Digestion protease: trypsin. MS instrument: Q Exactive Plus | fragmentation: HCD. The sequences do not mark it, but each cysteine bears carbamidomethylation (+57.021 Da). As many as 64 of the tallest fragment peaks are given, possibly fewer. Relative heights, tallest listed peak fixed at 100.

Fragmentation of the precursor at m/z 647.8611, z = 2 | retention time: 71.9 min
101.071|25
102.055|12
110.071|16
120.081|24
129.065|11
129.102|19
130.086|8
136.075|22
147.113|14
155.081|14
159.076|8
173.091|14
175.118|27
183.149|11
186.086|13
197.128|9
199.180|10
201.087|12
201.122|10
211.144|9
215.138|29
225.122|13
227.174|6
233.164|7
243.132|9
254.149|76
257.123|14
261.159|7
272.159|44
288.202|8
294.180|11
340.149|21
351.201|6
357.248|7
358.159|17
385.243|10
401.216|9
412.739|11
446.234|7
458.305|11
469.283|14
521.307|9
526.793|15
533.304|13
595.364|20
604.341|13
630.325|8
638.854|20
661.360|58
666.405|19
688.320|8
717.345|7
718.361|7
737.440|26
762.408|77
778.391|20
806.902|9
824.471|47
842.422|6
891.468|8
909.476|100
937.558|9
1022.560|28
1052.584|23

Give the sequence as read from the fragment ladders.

At charge 2+, a precursor m/z of 647.8611 gives a neutral mass of 1293.708 Da.

Here is the y series, read from the C-terminus and starting from water plus a proton (19.018):
y1 175.118: +156.100 = R
y2 288.202: +113.084 = L/I
y4 458.305: +170.103 = possibly A + V, or G + L/I (order not shown)
y5 595.364: +137.059 = H
y6 666.405: +71.041 = A
y7 737.440: +71.035 = A
y8 824.471: +87.031 = S
y9 937.558: +113.087 = L/I
y10 1052.584: +115.026 = D
From the last y ion to the intact peptide (MH+): 242.13 = possibly E + L/I, or K + N (order not shown)

With a proton (1.007) as the starting point, the b ladder from the N-terminus reads:
b2 243.132: +242.125 = possibly E + L/I, or K + N (order not shown)
b3 358.159: +115.027 = D

Putting the steps together: {242.125}DLSAAH{170.103}LR. This is not a full sequence. Read L as L or I.

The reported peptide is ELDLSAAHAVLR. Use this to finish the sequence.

242.125 Da is EL, whose residues add up to 242.127.
170.103 Da is AV, whose residues add up to 170.106.
Total: 1293.704 Da calculated, 1293.708 Da from the precursor.

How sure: very high
Annotation:
254.149  int(LSA-H2O)
824.471  y8
272.159  int(LSA)
215.138  a2
175.118  y1
737.440  y7
1052.584  y10
340.149  b3-H2O
638.854  p-H2O^2+
595.364  y5
666.405  y6
358.159  b3
110.071  Imm-H
526.793  y10^2+
469.283  y9^2+
225.122  b2-H2O
102.055  a1
412.739  y8^2+
458.305  y4
937.558  y9
243.132  b2
288.202  y2